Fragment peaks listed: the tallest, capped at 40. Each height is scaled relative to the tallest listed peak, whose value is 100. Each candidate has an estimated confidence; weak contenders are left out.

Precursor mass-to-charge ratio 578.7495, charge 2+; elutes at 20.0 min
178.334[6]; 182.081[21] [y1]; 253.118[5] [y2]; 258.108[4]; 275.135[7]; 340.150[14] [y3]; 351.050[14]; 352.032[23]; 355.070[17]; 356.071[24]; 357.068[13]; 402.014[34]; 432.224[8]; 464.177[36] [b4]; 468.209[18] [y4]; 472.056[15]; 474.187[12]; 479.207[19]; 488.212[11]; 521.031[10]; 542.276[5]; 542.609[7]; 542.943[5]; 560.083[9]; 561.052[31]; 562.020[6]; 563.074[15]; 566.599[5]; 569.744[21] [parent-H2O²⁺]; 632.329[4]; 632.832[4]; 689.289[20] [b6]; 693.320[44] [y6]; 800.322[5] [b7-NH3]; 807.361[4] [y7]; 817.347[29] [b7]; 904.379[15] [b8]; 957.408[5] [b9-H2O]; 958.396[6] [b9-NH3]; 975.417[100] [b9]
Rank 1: YGENPQQSAY, near certain, 99%
Modifications: none
Intensity explained: 53%
Bond coverage: 6 of 9
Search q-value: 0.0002
From protein: Bifunctional purine biosynthesis protein PurH (purH, P67543)
Termini: one end was not made by the enzyme

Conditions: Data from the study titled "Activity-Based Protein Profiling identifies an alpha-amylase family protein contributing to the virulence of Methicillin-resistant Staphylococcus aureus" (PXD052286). The sample was obtained from Staphylococcus aureus. Live cells labelled with biotinylated probes (2 µM) or DMSO, lysed in RIPA, streptavidin enrichment, on-bead trypsin digestion, C18 cleanup; nanoLC C18 60 min gradient, Orbitrap Exploris 480 DDA Top20; Proteome Discoverer 2.5. Sample details: strain: USA300 JE2; material: cells; medium: tryptic soy agar with 100 mM MgCl2; time: 24 h growth; extract: streptavidin enrichment of probe-labelled proteins. Enzymatic digestion was performed using trypsin. How were the ions fragmented? By CID.